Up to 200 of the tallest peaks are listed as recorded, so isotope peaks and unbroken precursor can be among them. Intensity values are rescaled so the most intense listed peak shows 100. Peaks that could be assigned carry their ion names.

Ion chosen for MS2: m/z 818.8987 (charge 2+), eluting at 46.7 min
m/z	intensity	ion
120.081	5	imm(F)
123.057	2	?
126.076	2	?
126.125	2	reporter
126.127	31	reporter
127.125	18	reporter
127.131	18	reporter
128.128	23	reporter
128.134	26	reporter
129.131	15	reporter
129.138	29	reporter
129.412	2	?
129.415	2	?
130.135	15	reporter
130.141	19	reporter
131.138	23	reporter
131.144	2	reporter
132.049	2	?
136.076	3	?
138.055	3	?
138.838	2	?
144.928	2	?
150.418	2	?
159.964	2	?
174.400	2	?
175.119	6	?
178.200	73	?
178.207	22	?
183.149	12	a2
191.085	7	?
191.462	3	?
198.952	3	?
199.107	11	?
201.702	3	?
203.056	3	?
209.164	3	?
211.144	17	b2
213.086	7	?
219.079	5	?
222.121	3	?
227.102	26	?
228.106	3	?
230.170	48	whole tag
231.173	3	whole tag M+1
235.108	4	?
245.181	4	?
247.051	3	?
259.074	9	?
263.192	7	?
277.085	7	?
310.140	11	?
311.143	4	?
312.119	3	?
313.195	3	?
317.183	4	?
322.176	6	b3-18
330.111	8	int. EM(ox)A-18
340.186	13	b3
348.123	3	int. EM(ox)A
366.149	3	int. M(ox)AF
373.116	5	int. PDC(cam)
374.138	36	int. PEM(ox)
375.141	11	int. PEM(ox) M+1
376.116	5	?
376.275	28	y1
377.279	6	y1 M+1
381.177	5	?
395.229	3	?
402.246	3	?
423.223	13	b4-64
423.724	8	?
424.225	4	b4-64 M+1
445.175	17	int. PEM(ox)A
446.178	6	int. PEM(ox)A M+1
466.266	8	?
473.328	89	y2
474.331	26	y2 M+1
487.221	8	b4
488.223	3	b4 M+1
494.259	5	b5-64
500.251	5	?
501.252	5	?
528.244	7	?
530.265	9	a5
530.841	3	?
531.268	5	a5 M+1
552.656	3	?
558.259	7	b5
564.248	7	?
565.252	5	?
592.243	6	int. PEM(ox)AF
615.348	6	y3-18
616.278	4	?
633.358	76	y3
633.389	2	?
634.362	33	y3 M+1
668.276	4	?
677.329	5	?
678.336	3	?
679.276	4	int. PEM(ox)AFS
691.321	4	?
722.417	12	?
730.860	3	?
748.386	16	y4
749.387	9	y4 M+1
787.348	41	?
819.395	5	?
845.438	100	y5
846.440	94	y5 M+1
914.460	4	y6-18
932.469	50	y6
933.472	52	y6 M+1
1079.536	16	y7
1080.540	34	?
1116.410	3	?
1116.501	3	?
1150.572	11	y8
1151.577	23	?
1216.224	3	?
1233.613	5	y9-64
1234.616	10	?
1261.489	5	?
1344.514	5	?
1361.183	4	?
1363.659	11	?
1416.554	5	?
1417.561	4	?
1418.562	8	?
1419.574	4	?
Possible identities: {"LPEM(ox)AFSPDC(cam)PK(tmt)": "very high"}
Molecular formula: C69[13C]4H114N15[15N]O22S2 | Calculated monoisotopic mass: 1635.7840 Da | Cleavages seen: 10 of 11 | Protein's organism: Mus musculus

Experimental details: The sample comes from Mus musculus. Recorded for this sample: run type: fraction series; material: liver; genotype: Hlcs floxed; time: 24 h fasted; tmt mix: eGFP-injected control and iCre-injected Hlcs liver knockout; fraction: 24. Digestion: trypsin. Spectra were acquired by HCD fragmentation; the instrument was Orbitrap Fusion Lumos.